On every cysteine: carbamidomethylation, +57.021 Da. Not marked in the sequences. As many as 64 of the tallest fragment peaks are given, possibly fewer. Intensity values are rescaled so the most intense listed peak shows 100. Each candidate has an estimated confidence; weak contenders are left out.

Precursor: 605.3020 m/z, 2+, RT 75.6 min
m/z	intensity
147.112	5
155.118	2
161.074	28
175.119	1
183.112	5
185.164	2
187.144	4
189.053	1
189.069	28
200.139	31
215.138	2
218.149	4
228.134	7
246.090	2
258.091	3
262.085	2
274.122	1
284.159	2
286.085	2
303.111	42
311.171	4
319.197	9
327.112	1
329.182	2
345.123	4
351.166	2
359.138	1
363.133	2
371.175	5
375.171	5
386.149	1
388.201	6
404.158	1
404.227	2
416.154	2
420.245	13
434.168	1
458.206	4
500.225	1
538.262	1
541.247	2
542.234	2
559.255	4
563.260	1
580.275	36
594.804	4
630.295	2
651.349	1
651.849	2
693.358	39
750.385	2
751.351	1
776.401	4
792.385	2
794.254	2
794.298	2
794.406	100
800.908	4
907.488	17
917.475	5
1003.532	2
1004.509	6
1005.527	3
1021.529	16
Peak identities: 147.112 -> y1 +K, 218.149 -> y2 +A, 319.197 -> y3 +T, 420.245 -> y4 +T, 580.275 -> y5 +C, 693.358 -> y6 +I, 794.406 -> y7 +T, 907.488 -> y8 +I, 1021.529 -> y9 +N, 189.069 -> b2 +GM, 303.111 -> b3 +N, 200.139 -> y2-H2O, 776.401 -> y7-H2O, 1004.509 -> y9-NH3, 286.085 -> b3-NH3, 161.074 -> a2, 187.144 -> internal-IT-CO, 215.138 -> internal-IT, 228.134 -> internal-NI, 246.090 -> internal-MN, 262.085 -> internal-CT, 274.122 -> internal-IC, 311.171 -> internal-NIT-H2O, 329.182 -> internal-NIT, 345.123 -> internal-CTT-H2O, 363.133 -> internal-CTT, 375.171 -> internal-TIC, 434.168 -> internal-CTTA
Peptide: GMNITICTTAK (confident, 99%)
Modifications: only the fixed ones; Precursor mass error: +0.1 ppm; Matched intensity: 83%; Cleavages seen: 9 of 10; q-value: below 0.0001; Protein match: Large ribosomal subunit protein uL5 (rplE, Q6MJ25); Residues: 151-161; Precursor neutral mass: 1208.589 Da; Order not shown by the fragments: G1-M2

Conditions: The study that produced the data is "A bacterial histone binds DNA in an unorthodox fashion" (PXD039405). Experimental condition: organism: Bdellovibrio bacteriovorus; material: cells; extract: whole cell extract; method: Q Exactive, HCD, 120 min gradient. Enzymatic digestion was performed using trypsin. Fragmentation method: HCD.